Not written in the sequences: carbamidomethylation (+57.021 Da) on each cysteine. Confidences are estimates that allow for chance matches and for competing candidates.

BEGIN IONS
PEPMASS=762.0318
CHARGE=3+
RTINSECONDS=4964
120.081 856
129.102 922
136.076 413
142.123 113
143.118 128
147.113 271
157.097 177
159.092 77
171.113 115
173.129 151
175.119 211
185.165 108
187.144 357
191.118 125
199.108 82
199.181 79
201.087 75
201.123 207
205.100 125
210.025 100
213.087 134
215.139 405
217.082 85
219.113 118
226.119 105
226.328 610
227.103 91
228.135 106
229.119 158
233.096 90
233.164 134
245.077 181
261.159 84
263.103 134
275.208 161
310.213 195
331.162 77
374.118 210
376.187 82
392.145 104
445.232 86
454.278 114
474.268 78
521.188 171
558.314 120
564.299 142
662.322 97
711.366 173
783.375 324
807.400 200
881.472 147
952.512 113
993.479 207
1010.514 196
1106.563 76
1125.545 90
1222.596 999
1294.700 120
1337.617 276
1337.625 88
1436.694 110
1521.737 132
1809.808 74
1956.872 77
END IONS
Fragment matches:
y1 +K 147.11
y2 +K 275.21
y5 +SSD 564.30
y6 +F 711.37
y8 +GL 881.47
y9 +E 1010.51
y10 +D 1125.55
y11 +P 1222.60
y12 +D 1337.63
y13 +V 1436.69
y14^2 +E 783.38
y16 +DE 1809.81
y17 +F 1956.87
b2 +LT 215.14
y1-H2O 129.10
y9-NH3 993.48
b3-H2O 310.21
a2 187.14
internal GL-CO 143.12
internal GL 171.11
internal EV-CO 201.12
internal DP 213.09
internal DE-CO 217.08
internal EV 229.12
internal IF-CO 233.16
internal DE 245.08
internal IF 261.16
internal FD 263.10
internal SDK 331.16
internal DEE 374.12
internal IFD 376.19
internal FDE 392.15
internal FDEE 521.19
immonium F 120.08
Proposed peptide: LTIFDEEVDPDEGLFSSDKK - 99%
Elemental formula: C101H154N22O38 | Explained intensity: 64% | Bonds covered: 14 of 19 | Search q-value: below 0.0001

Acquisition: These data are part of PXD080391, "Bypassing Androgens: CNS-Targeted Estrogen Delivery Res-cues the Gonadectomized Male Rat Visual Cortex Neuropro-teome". The sample was obtained from Rattus norvegicus. Digest: trypsin. The mass spectrometer used for acquisition was Orbitrap Exploris 480.